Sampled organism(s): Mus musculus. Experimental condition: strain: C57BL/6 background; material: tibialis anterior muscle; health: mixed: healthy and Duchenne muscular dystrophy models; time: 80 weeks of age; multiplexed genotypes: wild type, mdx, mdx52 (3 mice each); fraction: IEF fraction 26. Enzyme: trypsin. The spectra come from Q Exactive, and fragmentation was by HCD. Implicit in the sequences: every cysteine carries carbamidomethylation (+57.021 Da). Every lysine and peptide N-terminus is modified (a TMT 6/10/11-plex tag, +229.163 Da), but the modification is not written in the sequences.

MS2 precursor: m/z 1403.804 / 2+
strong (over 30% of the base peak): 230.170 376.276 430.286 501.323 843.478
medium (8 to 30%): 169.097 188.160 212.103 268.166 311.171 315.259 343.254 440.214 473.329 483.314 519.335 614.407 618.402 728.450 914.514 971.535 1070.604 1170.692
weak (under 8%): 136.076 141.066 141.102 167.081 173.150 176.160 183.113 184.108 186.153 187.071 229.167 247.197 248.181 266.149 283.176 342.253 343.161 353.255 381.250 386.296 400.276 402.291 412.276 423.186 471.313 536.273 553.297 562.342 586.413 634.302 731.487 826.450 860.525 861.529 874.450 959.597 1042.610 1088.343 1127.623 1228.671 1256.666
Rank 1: ISAINDAGVGEPAVIPNVEIVE[+14.0157]K, very likely, 90%
Theoretical neutral mass: 2805.5894 Da; Bond coverage: 18 of 22; Protein match: Titin (Ttn, A2ASS6); Protein positions: 22537-22559; Organism: Mus musculus; Order not fixed by the main ion series: P12-I15, P16-N17
What each peak is: 230.170 = tag ion; 501.323 = b3; 843.478 = b6; 430.286 = b2; 376.276 = y1; 343.254 = b1; 519.335 = y2; 315.259 = a1; 614.407 = b4; 618.402 = y3; 1170.692 = y8; 971.535 = b8; 212.103 = internal PN; 169.097 = internal PA; 473.329 = a3; 311.171 = internal PNV; 728.450 = b5; 914.514 = b7; 1070.604 = b9; 440.214 = internal PNVE; 268.166 = internal PAV; 483.314 = b3-H2O; 412.276 = b2-H2O; 731.487 = y4; 1256.666 = b11; 141.102 = internal PA-CO; 586.413 = a4; 553.297 = internal PNVEI; 1127.623 = b10; 402.291 = a2; 861.529 = y5 M+1; 860.525 = y5; 1042.610 = a9; 343.161 = internal IND; 1228.671 = a11; 959.597 = y6; 381.250 = internal PAVI; 184.108 = internal PN-CO; 826.450 = b6-NH3; 187.071 = internal DA